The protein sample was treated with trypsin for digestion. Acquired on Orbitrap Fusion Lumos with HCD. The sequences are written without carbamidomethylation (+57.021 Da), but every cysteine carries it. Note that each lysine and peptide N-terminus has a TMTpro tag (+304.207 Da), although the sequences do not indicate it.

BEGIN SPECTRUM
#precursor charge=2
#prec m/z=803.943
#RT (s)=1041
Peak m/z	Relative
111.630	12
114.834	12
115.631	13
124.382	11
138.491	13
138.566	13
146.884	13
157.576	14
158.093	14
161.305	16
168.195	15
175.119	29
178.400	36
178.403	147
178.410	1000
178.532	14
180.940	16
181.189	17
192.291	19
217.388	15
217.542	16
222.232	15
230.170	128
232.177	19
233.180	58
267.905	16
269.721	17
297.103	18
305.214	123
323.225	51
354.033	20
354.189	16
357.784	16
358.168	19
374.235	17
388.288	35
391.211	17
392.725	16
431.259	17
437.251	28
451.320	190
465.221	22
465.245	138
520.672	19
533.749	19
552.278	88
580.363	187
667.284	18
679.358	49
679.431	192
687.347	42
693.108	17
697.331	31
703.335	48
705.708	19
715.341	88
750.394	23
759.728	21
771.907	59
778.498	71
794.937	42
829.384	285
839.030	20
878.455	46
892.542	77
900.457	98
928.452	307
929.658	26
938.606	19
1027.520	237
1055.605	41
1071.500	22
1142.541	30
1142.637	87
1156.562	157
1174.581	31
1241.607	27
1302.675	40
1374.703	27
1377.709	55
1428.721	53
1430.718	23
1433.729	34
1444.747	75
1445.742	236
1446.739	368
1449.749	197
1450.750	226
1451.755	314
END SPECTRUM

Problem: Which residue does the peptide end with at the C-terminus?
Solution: K = lysine.

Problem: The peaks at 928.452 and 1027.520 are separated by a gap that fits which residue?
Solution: Between the peaks lies a gap of 99.068, matching valine (V), for which the residue mass is 99.068.

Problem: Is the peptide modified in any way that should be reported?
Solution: No modification to report.

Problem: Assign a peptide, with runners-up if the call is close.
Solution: CSYNVVEK (99%)

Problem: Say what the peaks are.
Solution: 928.45 [b5] | 829.38 [b4] | 1027.52 [b6] | 679.43 [y3] | 451.32 [y1] | 580.36 [y2] | 1156.56 [b7] | 465.25 [b1] | 305.21 [tag ion] | 900.46 [a5] | 552.28 [b2] | 715.34 [b3] | 1142.64 [y7] | 892.54 [y5] | 778.50 [y4] | 794.94 [parent-H2O++] | 687.35 [a3] | 1055.61 [y6] | 697.33 [b3-H2O] | 437.25 [a1]